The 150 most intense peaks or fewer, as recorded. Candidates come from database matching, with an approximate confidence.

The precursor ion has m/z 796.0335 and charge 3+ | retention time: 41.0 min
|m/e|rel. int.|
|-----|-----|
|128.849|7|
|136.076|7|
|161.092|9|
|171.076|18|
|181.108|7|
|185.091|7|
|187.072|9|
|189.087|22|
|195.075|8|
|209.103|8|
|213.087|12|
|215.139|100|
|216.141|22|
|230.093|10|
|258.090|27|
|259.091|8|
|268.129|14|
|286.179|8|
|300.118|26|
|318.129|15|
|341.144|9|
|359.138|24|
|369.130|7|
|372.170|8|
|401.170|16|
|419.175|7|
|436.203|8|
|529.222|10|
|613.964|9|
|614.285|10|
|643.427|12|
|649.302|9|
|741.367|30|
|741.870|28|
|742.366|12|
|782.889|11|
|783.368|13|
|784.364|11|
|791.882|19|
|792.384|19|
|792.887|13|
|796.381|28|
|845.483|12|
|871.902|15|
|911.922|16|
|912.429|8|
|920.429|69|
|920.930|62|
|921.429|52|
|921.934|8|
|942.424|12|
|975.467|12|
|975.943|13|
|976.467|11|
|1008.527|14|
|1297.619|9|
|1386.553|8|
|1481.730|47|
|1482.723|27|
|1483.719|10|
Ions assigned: 136.076: immonium Y | 161.092: a2 | 171.076: b2-H2O | 185.091: int PS | 189.087: b2 | 230.093: int PC(+57.02)-CO | 258.090: int PC(+57.02) | 259.091: int PC(+57.02) isotope | 300.118: b3-H2O | 318.129: b3 | 359.138: int PC(+57.02)T | 401.170: b4-H2O | 419.175: b4 | 529.222: b5-H2O | 643.427: y5 | 741.367: y13 2+ | 741.870: y13 2+ isotope | 742.366: y13 2+ 2nd isotope | 782.889: y14-H2O 2+ | 783.368: y14-NH3 2+ | 791.882: y14 2+ | 792.384: y14 2+ isotope | 792.887: y14 2+ 2nd isotope | 845.483: y7 | 871.902: y15 2+ | 911.922: y16-NH3 2+ | 912.429: y16-NH3 2+ isotope | 920.429: y16 2+ | 920.930: y16 2+ isotope | 921.429: y16 2+ 2nd isotope | 921.934: y16 2+ 3rd isotope | 975.467: y17-H2O 2+ | 975.943: y17-NH3 2+ | 1008.527: y8 | 1297.619: y11 | 1481.730: y13 | 1482.723: y13 isotope | 1483.719: y13 2nd isotope
Plausible peptides:
- TSETQPC(+57.02)TPSSSDYSDLQRVK	secure, 99%
Chemical formula: C97H156N28O40S
Calculated monoisotopic mass: 2385.0754 Da
Error: +1.4 ppm
Explained intensity: 69%
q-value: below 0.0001
Protein: Vasodilator-stimulated phosphoprotein (VASP, P50552)
Protein's organism: Homo sapiens
Specificity: one end was not made by the enzyme
Order not shown by the fragments: T1-S2, P9-S10, S11-D13, S15-D16, L17-K21

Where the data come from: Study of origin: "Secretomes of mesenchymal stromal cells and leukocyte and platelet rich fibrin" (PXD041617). Origin (species): Homo sapiens. The sample: material: L-PRF conditioned medium; extract: conditioned medium, 3 kDa ultrafiltration. Protease used: trypsin. Fragmentation was carried out by HCD, with LTQ Orbitrap Elite as the instrument.